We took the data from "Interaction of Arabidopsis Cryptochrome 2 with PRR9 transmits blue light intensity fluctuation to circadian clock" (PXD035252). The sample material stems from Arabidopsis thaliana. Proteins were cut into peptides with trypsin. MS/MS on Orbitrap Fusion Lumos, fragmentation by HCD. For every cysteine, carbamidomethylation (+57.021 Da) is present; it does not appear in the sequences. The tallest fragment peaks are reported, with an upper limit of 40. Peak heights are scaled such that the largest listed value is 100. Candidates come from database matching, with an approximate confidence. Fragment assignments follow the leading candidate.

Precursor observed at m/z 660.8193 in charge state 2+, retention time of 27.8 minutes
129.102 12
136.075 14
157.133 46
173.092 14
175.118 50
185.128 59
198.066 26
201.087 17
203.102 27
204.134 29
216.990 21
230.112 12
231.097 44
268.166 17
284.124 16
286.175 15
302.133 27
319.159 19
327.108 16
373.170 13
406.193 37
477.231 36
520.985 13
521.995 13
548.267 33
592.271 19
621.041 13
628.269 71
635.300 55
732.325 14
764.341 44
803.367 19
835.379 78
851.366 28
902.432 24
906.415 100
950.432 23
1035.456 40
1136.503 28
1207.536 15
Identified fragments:
- 129.102: y(1)-H2O
- 157.133: a(2)
- 173.092: AT internal
- 185.128: b(2)
- 201.087: EA internal
- 203.102: TE-CO internal
- 204.134: y(2)
- 230.112: SAA internal
- 231.097: TE internal
- 268.166: b(3)-H2O
- 286.175: b(3)
- 302.133: y(3)-NH3
- 319.159: y(3)
- 373.170: ATEA internal
- 406.193: y(4)
- 477.231: y(5)
- 548.267: y(6)
- 635.300: y(7)
- 764.341: y(8)
- 835.379: y(9)
- 906.415: y(10)
- 1035.456: y(11)
- 1136.503: y(12)
- 1207.536: y(13)
Leading candidate: LATEAAESAASDGK (prob. 0.99)
Theoretical neutral mass: 1319.6205 Da
Mass error: +2.7 ppm
Intensity explained: 68%
Neutral mass: 1319.624 Da